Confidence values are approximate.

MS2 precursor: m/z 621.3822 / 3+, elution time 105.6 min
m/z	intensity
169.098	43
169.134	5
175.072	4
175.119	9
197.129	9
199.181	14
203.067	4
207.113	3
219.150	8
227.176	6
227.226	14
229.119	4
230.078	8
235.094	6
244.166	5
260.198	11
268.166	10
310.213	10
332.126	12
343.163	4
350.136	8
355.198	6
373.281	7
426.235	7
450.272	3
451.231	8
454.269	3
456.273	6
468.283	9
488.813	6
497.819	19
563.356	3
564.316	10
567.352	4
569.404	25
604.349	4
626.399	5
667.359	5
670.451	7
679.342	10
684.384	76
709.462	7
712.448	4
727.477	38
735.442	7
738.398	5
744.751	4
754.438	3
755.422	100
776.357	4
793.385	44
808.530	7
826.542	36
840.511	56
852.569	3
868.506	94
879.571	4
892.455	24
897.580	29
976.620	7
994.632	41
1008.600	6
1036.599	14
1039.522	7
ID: RWLLDALPAVGTPVIIK
Match confidence: firm
Not ruled out: none close
Mods: none; Elemental formula: C89H148N22O21; Calculated monoisotopic mass: 1861.1189 Da; Intensity explained: 74%; Bond coverage: 11 of 16; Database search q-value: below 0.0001; Residues the ladder does not order: R1-L3, L4-D5, P13-V14, I16-K17
Peak annotations:
169.098	43	internal PA
169.134	5	internal PV-CO
175.072	4	unassigned
175.119	9	unassigned
197.129	9	internal PV
199.181	14	internal LL-CO
203.067	4	unassigned
207.113	3	unassigned
219.150	8	unassigned
227.176	6	internal LL
227.226	14	unassigned
229.119	4	internal LD
230.078	8	unassigned
235.094	6	unassigned
244.166	5	unassigned
260.198	11	y2
268.166	10	internal PAV
310.213	10	internal PVI
332.126	12	unassigned
343.163	4	unassigned
350.136	8	unassigned
355.198	6	internal VGTP
373.281	7	y3
426.235	7	internal PAVGT
450.272	3	unassigned
451.231	8	unassigned
454.269	3	unassigned
456.273	6	b3
468.283	9	unassigned
488.813	6	y10-H2O^2
497.819	19	y10^2
563.356	3	unassigned
564.316	10	unassigned
567.352	4	unassigned
569.404	25	y5
604.349	4	unassigned
626.399	5	unassigned
667.359	5	b5-NH3
670.451	7	y6
679.342	10	unassigned
684.384	76	b5
709.462	7	y7-H2O
712.448	4	unassigned
727.477	38	y7
735.442	7	unassigned
738.398	5	b6-NH3
744.751	4	unassigned
754.438	3	unassigned
755.422	100	b6
776.357	4	unassigned
793.385	44	unassigned
808.530	7	y8-H2O
826.542	36	y8
840.511	56	a7
852.569	3	unassigned
868.506	94	b7
879.571	4	y9-H2O
892.455	24	unassigned
897.580	29	y9
976.620	7	y10-H2O
994.632	41	y10
1008.600	6	a9
1036.599	14	b9
1039.522	7	unassigned

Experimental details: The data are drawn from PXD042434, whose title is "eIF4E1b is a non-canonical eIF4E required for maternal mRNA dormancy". The biological source of the sample is Danio rerio. The study asks how the germline-specific cap-binding protein eIF4E1b stores and represses maternal mRNAs in zebrafish. Interaction partners were identified by anti-GFP immunoprecipitation with mass spectrometry from oocytes and embryos expressing GFP-tagged eIF4E1b or eIF4E1c, with wild-type lysates as bead controls. TMT proteomics of embryo stages and proteomics of mutant gonads were also performed. The protease here was trypsin. Fragmentation method: HCD.